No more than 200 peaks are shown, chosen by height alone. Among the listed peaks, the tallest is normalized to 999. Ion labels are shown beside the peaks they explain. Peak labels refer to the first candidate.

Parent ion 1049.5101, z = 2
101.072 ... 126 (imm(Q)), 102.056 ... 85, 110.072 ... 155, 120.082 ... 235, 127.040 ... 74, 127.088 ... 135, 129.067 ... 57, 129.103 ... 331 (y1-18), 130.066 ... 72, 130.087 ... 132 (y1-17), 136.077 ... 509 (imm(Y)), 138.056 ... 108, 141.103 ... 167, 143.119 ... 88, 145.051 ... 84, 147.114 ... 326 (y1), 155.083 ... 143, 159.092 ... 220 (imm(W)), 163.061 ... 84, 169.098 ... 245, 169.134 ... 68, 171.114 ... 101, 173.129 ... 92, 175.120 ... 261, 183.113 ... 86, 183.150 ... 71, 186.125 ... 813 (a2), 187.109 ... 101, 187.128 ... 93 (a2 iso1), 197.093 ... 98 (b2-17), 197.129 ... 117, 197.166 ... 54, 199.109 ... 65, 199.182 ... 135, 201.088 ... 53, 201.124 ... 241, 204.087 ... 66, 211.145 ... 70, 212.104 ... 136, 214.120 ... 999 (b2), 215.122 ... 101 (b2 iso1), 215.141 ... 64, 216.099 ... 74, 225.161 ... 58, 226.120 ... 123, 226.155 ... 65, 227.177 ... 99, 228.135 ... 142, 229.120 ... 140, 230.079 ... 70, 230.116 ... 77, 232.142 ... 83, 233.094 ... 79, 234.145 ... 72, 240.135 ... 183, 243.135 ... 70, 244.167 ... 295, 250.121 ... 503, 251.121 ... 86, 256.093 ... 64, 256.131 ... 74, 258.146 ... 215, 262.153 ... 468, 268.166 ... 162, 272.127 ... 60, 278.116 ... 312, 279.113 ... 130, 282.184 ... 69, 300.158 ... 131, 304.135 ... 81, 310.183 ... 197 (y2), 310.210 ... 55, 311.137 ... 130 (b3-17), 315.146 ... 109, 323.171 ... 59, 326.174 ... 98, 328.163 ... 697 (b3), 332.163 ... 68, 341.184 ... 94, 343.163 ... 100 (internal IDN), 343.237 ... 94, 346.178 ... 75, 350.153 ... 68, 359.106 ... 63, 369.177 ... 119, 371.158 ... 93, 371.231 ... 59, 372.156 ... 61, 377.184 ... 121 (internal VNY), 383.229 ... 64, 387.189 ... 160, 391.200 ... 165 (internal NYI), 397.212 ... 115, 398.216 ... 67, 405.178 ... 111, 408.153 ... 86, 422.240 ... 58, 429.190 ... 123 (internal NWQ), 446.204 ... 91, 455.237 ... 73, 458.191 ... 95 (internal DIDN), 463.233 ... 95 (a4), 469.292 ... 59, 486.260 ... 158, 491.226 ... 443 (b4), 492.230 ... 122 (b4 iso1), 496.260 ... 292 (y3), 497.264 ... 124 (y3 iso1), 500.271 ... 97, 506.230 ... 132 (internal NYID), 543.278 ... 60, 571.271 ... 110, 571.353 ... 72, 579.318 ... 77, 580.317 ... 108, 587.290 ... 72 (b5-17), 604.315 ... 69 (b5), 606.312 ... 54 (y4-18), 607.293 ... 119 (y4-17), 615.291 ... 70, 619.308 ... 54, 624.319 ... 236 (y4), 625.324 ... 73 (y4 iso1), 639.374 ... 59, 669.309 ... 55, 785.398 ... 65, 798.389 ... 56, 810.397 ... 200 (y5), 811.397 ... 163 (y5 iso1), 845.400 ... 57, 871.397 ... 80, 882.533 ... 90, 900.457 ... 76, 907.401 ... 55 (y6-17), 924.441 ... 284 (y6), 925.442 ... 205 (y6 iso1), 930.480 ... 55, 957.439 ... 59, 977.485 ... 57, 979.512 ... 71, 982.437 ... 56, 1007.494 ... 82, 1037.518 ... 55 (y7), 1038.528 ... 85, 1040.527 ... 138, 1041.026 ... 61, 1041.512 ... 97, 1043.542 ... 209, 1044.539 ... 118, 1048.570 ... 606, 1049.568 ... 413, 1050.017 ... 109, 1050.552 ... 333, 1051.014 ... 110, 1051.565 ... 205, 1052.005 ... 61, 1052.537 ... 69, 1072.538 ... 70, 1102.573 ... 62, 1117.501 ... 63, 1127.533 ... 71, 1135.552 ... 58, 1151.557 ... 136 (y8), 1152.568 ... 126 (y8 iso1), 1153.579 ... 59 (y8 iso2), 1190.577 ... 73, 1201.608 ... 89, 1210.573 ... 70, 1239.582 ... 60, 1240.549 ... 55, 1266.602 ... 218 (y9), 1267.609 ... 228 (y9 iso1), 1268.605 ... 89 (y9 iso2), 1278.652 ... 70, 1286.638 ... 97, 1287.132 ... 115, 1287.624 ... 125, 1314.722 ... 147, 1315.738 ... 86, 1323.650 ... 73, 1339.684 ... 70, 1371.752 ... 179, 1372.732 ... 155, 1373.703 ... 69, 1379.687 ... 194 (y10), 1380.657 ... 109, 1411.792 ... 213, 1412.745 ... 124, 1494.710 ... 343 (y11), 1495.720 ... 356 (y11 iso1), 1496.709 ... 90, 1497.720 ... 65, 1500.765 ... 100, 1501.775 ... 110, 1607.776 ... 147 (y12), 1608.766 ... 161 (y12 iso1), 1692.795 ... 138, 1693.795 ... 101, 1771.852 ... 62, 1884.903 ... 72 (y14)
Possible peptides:
1) NVNYIDIDNINWQWYK: 0.99
Modified residues: none | Elemental formula: C98H136N24O28 | Calculated mass: 2096.9956 Da | Backbone bonds with an ion: 14 of 15 | Source protein: Uncharacterized protein (CAALFM_C700350CA, A0A1D8PQJ8) | Protein positions: 94-109 | Organism: Candida albicans | Observed mass: 2097.006 Da | Specificity: one end was not made by the enzyme

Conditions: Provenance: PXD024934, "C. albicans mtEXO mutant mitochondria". Biological source: Candida albicans. Sample details: material: isolated mitochondria; extract: FASP trypsin digest. Digestion enzyme: trypsin. Measured on LTQ Orbitrap Elite (HCD).